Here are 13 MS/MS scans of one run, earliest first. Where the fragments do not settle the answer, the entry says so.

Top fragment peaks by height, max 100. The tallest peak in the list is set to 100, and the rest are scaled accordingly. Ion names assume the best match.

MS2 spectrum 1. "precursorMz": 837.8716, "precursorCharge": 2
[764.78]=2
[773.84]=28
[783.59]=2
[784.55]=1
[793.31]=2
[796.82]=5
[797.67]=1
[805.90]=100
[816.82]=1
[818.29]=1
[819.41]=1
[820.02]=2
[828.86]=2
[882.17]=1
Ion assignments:
793.31  y6
828.86  precursor-H2O++
Potential peptides:
* [TMT6plex]-TTSSM[Oxidation]EPNEM[Oxidation]MR 30%
* [TMT6plex]-TTSSM[Oxidation]EPNEMM[Oxidation]R 25%

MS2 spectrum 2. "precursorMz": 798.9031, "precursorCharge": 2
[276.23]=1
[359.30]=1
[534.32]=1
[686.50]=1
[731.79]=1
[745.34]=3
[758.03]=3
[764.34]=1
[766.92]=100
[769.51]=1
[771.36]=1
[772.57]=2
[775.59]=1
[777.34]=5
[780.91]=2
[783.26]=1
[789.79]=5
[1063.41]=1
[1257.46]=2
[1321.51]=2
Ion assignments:
276.23  y2 +TR
534.32  y4 +EE
359.30  b1 +[TMT6plex]-E
686.50  b4 +LTL
789.79  precursor-H2O++
Potential peptides:
* [TMT6plex]-ELTLM[Oxidation]TEEETR 90%
Calculated mass: 1595.7915 Da | Backbone bonds with an ion: 4 of 10 | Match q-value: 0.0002 | From protein: Lysine-specific demethylase 5A (KDM5A, P29375) | Organism: Homo sapiens

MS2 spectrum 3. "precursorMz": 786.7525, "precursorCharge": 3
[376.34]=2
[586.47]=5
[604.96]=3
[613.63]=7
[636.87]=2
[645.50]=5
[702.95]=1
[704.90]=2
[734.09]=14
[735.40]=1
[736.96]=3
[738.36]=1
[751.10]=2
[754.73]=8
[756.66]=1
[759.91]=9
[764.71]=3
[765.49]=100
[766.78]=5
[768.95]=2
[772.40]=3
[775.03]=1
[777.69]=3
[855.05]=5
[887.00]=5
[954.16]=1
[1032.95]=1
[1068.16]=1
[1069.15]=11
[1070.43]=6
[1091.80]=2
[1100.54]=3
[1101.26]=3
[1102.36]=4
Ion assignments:
586.47  y3 +PIK[TMT6plex]
645.50  y7++
1069.15  b7
887.00  b11++
Potential peptides:
* [TMT6plex]-NSC[Carbamidomethyl]FSEDQM[Oxidation]AK[TMT6plex]PIK[TMT6plex] 90%
Calculated mass: 2357.2328 Da | Backbone bonds with an ion: 2 of 13 | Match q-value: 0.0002 | From protein: Serine/threonine-protein kinase SMG1 (SMG1, Q96Q15) | Organism: Homo sapiens

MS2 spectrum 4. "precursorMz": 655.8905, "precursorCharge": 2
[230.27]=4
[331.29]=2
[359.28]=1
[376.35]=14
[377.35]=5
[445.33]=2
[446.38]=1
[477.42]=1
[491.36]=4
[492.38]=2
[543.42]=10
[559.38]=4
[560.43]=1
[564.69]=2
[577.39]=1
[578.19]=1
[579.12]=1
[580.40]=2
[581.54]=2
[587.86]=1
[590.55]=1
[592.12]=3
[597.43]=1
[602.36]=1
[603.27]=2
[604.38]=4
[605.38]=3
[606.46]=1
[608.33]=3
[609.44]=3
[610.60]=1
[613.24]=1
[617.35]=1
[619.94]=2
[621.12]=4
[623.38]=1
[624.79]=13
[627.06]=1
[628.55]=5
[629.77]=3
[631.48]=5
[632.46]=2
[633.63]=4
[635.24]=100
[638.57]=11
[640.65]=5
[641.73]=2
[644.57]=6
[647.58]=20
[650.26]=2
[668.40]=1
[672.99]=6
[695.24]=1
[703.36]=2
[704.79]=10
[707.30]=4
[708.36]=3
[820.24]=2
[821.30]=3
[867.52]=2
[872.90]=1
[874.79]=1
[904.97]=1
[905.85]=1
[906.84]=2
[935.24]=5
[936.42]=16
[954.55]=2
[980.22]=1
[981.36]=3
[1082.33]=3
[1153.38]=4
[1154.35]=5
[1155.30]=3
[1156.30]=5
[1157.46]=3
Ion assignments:
376.35  y1 +K[TMT6plex]
491.36  y2 +D
604.38  y3 +I
703.36  y4 +V
608.33  b3 +[TMT6plex]-TNY
707.30  b4 +V
377.35  y1 iso1
Potential peptides:
* [TMT6plex]-TNYVIDK[TMT6plex] 90%
Calculated mass: 1309.7647 Da | Backbone bonds with an ion: 4 of 6 | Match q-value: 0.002 | From protein: Protein O-mannosyl-transferase TMEM260 (TMEM260, Q9NX78) | Organism: Homo sapiens

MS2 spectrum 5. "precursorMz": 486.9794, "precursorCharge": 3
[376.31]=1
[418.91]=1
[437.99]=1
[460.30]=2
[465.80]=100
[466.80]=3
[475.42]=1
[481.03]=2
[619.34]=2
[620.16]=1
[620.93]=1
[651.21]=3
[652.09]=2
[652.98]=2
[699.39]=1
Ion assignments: nothing assigned
Potential peptides:
* [TMT6plex]-IRPQLM[Oxidation]VK[TMT6plex] 90%
Calculated mass: 1457.9158 Da | Backbone bonds with an ion: 0 of 7 | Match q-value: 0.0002 | From protein: Nipped-B-like protein (NIPBL, Q6KC79) | Organism: Homo sapiens

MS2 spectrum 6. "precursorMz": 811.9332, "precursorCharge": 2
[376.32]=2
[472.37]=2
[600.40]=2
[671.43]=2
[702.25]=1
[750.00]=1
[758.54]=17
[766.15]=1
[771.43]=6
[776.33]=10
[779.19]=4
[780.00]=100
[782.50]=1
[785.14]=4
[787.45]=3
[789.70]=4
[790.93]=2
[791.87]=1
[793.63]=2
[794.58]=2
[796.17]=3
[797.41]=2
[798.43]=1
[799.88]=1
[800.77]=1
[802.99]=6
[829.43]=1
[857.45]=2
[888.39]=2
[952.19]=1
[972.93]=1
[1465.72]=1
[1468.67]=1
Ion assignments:
376.32  y1 +K[TMT6plex]
472.37  b2 +[TMT6plex]-LE
600.40  b3 +Q
671.43  b4 +A
802.99  precursor-H2O++
Potential peptides:
* [TMT6plex]-LEQAWM[Oxidation]NEK[TMT6plex] 90%
Calculated mass: 1621.8540 Da | Backbone bonds with an ion: 4 of 8 | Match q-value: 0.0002 | From protein: DNA replication complex GINS protein SLD5 (GINS4, Q9BRT9) | Organism: Homo sapiens

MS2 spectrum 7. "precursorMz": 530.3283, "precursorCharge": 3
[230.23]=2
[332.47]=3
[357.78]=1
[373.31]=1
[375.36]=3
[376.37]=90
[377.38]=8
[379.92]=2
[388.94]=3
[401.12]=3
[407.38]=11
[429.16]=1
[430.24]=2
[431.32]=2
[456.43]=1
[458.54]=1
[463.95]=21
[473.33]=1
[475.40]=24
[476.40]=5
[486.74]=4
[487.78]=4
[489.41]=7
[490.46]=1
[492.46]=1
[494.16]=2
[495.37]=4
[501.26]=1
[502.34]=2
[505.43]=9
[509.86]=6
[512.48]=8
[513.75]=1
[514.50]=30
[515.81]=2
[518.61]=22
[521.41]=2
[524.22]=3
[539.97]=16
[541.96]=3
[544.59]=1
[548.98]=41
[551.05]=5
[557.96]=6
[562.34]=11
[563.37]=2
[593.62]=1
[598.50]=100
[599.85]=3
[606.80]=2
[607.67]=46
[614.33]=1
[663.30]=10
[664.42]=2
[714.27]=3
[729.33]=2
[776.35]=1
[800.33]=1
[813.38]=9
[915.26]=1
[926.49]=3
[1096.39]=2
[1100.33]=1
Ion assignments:
376.37  y1 +K[TMT6plex]
475.40  y2 +V
562.34  y3 +S
663.30  y4 +T
332.47  y4++
388.94  y5++ +I
714.27  b5
813.38  b6 +V
407.38  b6++
926.49  b7 +I
463.95  b7++
514.50  b8++ +T
557.96  b9++ +S
607.67  b10++ +V
379.92  y5-H2O++
505.43  b8-H2O++
548.98  b9-H2O++
598.50  b10-H2O++
377.38  y1 iso1
476.40  y2 iso1
563.37  y3 iso1
664.42  y4 iso1
Potential peptides:
* [TMT6plex]-QGGELVITSVK[TMT6plex] 99%
Calculated mass: 1587.9602 Da | Backbone bonds with an ion: 6 of 10 | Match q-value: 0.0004 | From protein: Secreted frizzled-related protein 2 (SFRP2, Q96HF1) | Organism: Homo sapiens

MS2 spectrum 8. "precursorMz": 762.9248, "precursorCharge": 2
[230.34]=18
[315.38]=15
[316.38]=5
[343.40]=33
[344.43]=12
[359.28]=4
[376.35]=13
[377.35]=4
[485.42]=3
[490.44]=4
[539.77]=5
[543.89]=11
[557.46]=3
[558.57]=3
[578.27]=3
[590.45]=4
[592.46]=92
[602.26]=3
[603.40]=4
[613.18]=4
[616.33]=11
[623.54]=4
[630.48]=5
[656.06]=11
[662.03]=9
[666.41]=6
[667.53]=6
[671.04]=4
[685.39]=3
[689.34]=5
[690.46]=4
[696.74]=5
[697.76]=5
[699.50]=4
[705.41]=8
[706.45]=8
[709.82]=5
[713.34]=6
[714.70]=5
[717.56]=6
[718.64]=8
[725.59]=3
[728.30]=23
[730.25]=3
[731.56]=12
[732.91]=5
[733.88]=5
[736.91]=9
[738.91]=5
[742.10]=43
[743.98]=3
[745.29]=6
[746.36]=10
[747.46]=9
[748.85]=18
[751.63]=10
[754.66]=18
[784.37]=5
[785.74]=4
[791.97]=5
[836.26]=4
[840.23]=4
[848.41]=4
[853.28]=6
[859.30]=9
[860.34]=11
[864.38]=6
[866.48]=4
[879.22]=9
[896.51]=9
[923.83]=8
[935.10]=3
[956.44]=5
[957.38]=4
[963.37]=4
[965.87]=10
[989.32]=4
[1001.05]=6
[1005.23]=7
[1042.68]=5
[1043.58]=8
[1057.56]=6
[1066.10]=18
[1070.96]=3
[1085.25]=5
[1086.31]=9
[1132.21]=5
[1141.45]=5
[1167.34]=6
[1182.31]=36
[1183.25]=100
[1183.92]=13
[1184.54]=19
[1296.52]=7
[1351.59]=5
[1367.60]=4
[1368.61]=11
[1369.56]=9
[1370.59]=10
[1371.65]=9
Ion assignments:
602.26  y5
689.34  y6 +S
746.36  y7 +G
859.30  y8 +L
1182.31  y11 +PPE
343.40  b1 +[TMT6plex]-L
666.41  b4 +PPE
728.30  y7-H2O
315.38  a1
751.63  a5
Potential peptides:
* [TMT6plex]-LPPELGSGC[Carbamidomethyl]PLR 90%
Calculated mass: 1523.8333 Da | Backbone bonds with an ion: 5 of 11 | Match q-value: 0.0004 | From protein: FRAS1-related extracellular matrix protein 2 (FREM2, Q5SZK8) | Organism: Homo sapiens

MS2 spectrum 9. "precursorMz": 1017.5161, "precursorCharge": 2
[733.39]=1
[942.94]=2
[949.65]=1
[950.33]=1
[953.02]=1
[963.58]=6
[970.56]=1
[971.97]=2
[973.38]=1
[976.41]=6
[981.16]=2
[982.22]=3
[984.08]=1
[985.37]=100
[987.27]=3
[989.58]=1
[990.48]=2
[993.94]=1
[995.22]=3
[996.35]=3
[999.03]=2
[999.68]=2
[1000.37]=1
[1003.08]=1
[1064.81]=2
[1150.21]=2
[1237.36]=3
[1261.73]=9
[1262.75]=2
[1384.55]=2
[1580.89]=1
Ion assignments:
1237.36  y12
1384.55  y13 +F
Potential peptides:
* [TMT6plex]-C[Carbamidomethyl]M[Oxidation]LFSSGTVQLTTTSR 60%

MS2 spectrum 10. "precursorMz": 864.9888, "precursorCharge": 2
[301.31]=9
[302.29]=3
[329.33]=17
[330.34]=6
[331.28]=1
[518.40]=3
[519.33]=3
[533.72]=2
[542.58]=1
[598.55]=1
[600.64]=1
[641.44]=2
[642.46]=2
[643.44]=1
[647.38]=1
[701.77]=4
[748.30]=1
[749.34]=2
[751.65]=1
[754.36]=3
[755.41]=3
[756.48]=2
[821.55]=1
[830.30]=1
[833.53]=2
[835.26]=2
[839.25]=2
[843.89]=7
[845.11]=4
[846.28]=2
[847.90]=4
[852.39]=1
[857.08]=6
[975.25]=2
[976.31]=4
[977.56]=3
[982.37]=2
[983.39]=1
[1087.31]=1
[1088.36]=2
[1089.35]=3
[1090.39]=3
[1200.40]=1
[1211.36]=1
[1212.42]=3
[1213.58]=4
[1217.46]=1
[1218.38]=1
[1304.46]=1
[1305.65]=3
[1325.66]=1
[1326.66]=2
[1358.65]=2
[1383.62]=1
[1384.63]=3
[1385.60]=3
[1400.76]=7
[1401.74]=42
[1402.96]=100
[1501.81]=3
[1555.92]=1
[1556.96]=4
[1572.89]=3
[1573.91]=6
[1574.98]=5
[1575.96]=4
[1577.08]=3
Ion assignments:
518.40  y4
1400.76  y12
329.33  b1 +[TMT6plex]-V
641.44  b4 +PSQ
754.36  b5 +L
301.31  a1
Potential peptides:
* [TMT6plex]-VPSQLLNTELTER 90%
Calculated mass: 1727.9621 Da | Backbone bonds with an ion: 4 of 12 | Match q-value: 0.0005 | From protein: Peroxidasin homolog (PXDN, Q92626) | Organism: Homo sapiens

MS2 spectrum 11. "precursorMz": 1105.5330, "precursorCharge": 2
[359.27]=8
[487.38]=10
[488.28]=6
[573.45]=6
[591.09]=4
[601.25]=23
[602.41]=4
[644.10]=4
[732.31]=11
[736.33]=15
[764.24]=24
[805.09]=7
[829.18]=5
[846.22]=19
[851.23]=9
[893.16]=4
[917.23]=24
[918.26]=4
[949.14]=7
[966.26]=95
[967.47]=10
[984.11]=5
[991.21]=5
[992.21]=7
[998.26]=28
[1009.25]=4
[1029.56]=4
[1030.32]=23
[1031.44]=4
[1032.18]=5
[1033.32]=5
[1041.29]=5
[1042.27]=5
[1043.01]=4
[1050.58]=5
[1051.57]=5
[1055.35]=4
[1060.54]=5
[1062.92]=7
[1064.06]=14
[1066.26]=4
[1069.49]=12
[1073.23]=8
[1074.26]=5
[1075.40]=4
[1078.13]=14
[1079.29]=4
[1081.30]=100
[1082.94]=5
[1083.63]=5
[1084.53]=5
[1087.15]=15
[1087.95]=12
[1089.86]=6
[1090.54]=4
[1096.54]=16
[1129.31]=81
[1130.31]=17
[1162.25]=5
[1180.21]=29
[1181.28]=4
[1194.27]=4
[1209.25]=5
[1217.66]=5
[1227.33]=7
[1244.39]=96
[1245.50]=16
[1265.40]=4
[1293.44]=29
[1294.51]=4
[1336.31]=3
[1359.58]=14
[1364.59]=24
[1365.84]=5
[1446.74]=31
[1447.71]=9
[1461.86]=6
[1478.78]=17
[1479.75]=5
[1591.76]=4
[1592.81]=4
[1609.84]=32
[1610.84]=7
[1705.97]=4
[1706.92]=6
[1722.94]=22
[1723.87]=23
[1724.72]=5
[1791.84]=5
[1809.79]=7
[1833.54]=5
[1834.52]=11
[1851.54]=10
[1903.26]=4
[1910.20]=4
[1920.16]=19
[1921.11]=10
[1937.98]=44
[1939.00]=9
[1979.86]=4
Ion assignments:
732.31  y6
846.22  y7 +N
917.23  y8 +A
1030.32  y9 +L
1129.31  y10 +V
1244.39  y11 +D
1359.58  y12 +D
1446.74  y13 +S
1609.84  y14 +Y
1851.54  y16 +QN
359.27  b1 +[TMT6plex]-E
487.38  b2 +Q
764.24  b4 +NY
851.23  b5 +S
966.26  b6 +D
1081.30  b7 +D
1180.21  b8 +V
1293.44  b9 +L
1364.59  b10 +A
1478.78  b11 +N
1722.94  b13 +MI
1809.79  b14 +S
829.18  y7-NH3
949.14  b6-NH3
1162.25  b8-H2O
1791.84  b14-H2O
736.33  a4
601.25  y5 or b3
1096.54  precursor-H2O++
918.26  y8 iso1
1031.44  y9 iso1
1130.31  y10 iso1
1181.28  b8 iso1
1245.50  y11 iso1
1294.51  b9 iso1
1447.71  y13 iso1
1479.75  b11 iso1
1610.84  y14 iso1
1723.87  b13 iso1
Potential peptides:
* [TMT6plex]-EQNYSDDVLANMISEPR 99%
Calculated mass: 2209.0524 Da | Backbone bonds with an ion: 13 of 16 | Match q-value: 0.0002 | From protein: Amyloid-beta precursor protein (APP, P05067) | Organism: Homo sapiens

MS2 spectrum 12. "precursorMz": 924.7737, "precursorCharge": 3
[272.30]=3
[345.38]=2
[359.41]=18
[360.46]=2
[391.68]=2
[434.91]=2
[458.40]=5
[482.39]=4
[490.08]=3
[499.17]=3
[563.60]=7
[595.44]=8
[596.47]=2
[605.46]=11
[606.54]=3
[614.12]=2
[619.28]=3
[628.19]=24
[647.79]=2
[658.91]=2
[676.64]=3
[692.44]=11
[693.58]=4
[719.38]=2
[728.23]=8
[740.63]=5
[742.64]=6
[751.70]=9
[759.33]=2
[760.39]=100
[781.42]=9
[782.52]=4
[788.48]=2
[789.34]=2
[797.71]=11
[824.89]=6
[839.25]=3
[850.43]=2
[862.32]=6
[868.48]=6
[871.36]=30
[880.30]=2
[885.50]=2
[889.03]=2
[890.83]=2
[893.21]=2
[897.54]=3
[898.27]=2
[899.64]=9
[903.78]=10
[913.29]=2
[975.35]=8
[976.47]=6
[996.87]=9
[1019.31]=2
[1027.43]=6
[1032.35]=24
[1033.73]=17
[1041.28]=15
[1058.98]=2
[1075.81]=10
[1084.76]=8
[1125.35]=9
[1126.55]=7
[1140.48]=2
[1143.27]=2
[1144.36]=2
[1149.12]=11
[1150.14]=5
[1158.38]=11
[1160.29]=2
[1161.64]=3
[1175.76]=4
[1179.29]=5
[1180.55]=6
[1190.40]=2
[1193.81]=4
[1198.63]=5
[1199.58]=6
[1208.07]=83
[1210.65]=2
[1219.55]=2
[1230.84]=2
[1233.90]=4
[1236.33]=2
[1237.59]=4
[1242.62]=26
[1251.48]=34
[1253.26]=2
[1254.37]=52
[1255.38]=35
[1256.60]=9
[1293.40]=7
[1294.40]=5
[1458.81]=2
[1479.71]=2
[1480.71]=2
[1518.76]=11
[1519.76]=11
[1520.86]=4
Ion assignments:
272.30  y2 +PR
359.41  y3 +S
458.40  y4 +V
605.46  y5 +F
692.44  y6 +S
1518.76  y13
996.87  y17++
482.39  b2 +[TMT6plex]-DH
595.44  b3 +I
781.42  b4 +W
868.48  b5 +S
1125.35  b7 +QE
1254.37  b8 +E
628.19  b8++
1479.71  b10 +PQ
740.63  b10++
797.71  b11++ +N
871.36  b12++ +M[Oxidation]
899.64  b13++ +G
1041.28  b15++ +PW
1084.76  b16++ +S
1158.38  b17++ +F
1251.48  b19++ +VS
850.43  b5-H2O
1237.59  b8-NH3
1075.81  b16-H2O++
1149.12  b17-H2O++
1032.35  y9 or b15-H2O++
360.46  y3 iso1
596.47  b3 iso1
606.54  y5 iso1
693.58  y6 iso1
782.52  b4 iso1
1255.38  b8 iso1
1480.71  b10 iso1
1519.76  y13 iso1
Potential peptides:
* [TMT6plex]-DHIWSQEEPQNM[Oxidation]GPWSFVSPR 99%
Calculated mass: 2771.2965 Da | Backbone bonds with an ion: 15 of 20 | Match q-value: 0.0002 | From protein: 2-oxoadipate dehydrogenase complex component E1 (DHTKD1, Q96HY7) | Organism: Homo sapiens

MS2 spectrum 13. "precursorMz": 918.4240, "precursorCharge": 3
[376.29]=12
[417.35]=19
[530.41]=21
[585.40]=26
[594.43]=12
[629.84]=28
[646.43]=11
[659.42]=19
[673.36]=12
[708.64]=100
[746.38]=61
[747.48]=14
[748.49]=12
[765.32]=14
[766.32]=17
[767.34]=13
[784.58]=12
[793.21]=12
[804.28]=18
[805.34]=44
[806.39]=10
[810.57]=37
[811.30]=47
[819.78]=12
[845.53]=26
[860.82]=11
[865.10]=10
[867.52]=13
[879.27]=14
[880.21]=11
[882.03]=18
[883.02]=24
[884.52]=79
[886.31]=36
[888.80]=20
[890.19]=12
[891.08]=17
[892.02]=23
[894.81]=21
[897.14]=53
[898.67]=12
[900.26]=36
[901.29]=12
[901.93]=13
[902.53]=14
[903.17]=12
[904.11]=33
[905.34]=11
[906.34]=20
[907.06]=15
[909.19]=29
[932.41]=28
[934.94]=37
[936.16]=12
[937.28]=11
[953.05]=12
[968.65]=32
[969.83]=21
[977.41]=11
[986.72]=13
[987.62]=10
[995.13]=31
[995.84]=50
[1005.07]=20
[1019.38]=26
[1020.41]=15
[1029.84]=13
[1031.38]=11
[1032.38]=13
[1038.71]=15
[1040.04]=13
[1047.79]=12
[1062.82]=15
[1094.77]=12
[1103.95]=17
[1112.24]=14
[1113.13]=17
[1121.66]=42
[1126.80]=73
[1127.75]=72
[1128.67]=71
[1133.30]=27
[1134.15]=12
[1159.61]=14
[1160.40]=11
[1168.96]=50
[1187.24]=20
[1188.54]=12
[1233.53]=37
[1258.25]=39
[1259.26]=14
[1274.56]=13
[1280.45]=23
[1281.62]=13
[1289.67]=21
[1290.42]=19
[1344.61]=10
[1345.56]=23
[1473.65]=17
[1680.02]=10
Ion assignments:
659.42  y5
746.38  y6 +S
932.41  y8 +SV
1019.38  y9 +S
1133.30  y10 +N
1280.45  y11 +F
793.21  b4
953.05  b5 +C[Carbamidomethyl]
1187.24  b7 +SF
1258.25  b8 +A
1345.56  b9 +S
1473.65  b10 +Q
811.30  b11++ +F
1047.79  b16++
1112.24  b17++ +E
1168.96  b18++ +L
1233.53  b19++ +E
747.48  y6 iso1
1020.41  y9 iso1
1134.15  y10 iso1
1259.26  b8 iso1
1281.62  y11 iso1
Potential peptides:
* [TMT6plex]-C[Carbamidomethyl]QQM[Oxidation]C[Carbamidomethyl]SFASQFNSSVSELELR 99%
Calculated mass: 2752.2458 Da | Backbone bonds with an ion: 14 of 20 | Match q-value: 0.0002 | From protein: Serine/threonine-protein kinase SMG1 (SMG1, Q96Q15) | Organism: Homo sapiens

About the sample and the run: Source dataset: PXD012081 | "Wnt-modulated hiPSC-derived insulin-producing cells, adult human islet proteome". The analysed material came from Homo sapiens. The digestion used trypsin. For these measurements the instrument was Orbitrap Fusion and fragmentation was done by CID. Low-resolution MS/MS; allow 0.5 m/z on fragment masses.